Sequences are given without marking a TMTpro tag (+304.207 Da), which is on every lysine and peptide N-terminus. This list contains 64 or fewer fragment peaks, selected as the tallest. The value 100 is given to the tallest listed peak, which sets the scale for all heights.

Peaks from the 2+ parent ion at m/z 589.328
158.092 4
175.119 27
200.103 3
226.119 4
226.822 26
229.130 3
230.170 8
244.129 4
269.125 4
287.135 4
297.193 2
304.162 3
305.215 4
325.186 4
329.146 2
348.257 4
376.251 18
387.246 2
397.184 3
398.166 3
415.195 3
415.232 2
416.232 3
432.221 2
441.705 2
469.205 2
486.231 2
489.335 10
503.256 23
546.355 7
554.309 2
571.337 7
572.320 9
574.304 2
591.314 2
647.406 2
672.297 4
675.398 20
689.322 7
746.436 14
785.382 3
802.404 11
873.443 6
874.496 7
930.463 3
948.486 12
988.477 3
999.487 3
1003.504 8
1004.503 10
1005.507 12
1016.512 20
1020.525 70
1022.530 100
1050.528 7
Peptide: AIGEAQER, 0.99
Modifications: only the fixed ones; Explained intensity: 34%; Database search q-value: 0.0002; Precursor neutral mass: 1176.641 Da
Ion assignments:
ion	m/z
y1-NH3	158.092
y1	175.119
y2-NH3	287.135
y2	304.162
tag ion	305.215
EAQ internal	329.146
a1	348.257
b1	376.251
y3-NH3	415.195
y3	432.221
y4-NH3	486.231
b2	489.335
y4	503.256
b3	546.355
a4	647.406
y6-NH3	672.297
b4	675.398
y6	689.322
b5	746.436
y7-NH3	785.382
y7	802.404
b6	874.496

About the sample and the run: The peptides result from digestion with trypsin. Run on Orbitrap Fusion Lumos.